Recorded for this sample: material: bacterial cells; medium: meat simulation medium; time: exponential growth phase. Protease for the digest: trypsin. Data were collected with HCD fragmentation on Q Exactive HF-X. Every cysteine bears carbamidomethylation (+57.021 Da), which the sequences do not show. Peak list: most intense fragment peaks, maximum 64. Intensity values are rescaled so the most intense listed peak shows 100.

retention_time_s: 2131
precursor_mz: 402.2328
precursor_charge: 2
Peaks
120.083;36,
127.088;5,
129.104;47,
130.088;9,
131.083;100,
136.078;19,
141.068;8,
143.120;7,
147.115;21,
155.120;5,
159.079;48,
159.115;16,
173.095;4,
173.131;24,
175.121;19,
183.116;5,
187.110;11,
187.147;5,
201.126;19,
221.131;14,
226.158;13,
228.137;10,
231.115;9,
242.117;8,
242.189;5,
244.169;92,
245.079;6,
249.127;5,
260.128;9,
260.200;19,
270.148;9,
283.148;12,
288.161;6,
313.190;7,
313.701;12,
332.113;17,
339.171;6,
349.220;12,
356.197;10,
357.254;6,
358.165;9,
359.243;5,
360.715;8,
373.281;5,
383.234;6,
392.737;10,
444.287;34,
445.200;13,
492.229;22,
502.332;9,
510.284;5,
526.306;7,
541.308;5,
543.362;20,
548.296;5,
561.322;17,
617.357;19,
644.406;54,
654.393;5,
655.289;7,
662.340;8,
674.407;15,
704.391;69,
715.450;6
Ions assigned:
129.10  y1-18
130.09  y1-17
147.12  y1
159.12  a2
187.11  b2
242.19  y2-18
260.20  y2
502.33  y4
617.36  y5
704.39  y6
Top hit: VSDEILK
Estimated probability: 99%
Mass error: +9.2 ppm | Intensity explained: 21% | Backbone bonds with an ion: 5 of 6 | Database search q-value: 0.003 | Order not shown by the fragments: E4-I5
Another precursor seems to contribute: SATVSLPK/2 at m/z 401.74, with b2 159.08, y2 244.17, b3 260.13, y3 357.25, y4 444.29, y6 644.41